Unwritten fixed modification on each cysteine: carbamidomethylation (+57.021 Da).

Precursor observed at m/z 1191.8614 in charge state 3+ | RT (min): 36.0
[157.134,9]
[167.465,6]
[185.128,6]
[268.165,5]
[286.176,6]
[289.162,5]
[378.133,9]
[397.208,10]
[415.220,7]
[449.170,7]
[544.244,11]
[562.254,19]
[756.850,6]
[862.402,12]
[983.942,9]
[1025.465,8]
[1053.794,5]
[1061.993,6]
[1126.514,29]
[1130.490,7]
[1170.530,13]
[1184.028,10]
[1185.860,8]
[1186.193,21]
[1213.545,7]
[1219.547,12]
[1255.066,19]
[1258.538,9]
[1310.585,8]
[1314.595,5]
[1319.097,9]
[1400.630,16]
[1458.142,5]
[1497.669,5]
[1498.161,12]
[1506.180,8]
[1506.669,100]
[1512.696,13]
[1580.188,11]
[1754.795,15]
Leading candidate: ALTEM[+15.9949]PDYQAADERPN[+0.9840]NQPTTSTYGTANTENR
Confidence: moderate, 75%
Other contenders: ALTEM[+15.9949]PDYQAADERPNN[+0.9840]QPTTSTYGTANTENR (very weak, 10%); ALTEM[+15.9949]PDYQAADERPNNQ[+0.9840]PTTSTYGTANTENR (very weak, 10%)
The peaks do not settle the modification site.
Protein's organism: Caenorhabditis elegans
Labelled peaks for the leading candidate:
mz,ion
157.134,a2
185.128,b2
268.165,b3-H2O
286.176,b3
289.162,y2
378.133,int TEM[+15.9949]
397.208,b4-H2O
415.220,b4
544.244,b5-H2O
562.254,b5
756.850,y14 2+
862.402,y8
983.942,y18 2+
1025.465,y9
1061.993,y19 2+
1126.514,y10
1130.490,b20 2+
1170.530,parent-CH4SO 3+
1184.028,y21 2+
1185.860,parent-H2O 3+
1186.193,parent-NH3 3+
1213.545,y11
1219.547,y22 2+
1255.066,y23 2+
1310.585,y24-NH3 2+
1314.595,y12
1319.097,y24 2+
1400.630,y25 2+
1458.142,y26 2+
1497.669,y27-H2O 2+
1498.161,y27-NH3 2+
1506.669,y27 2+
1512.696,y14
1580.188,y28 2+
1754.795,y16

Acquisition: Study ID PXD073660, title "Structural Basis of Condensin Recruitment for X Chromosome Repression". The sample originates from Caenorhabditis elegans. Sample details: treatment: BS3 cross-linking; dose: 0.5 mM BS3; extract: in-gel trypsin digest of cross-linked bands. Digestion: trypsin. Recorded on Orbitrap Ascend.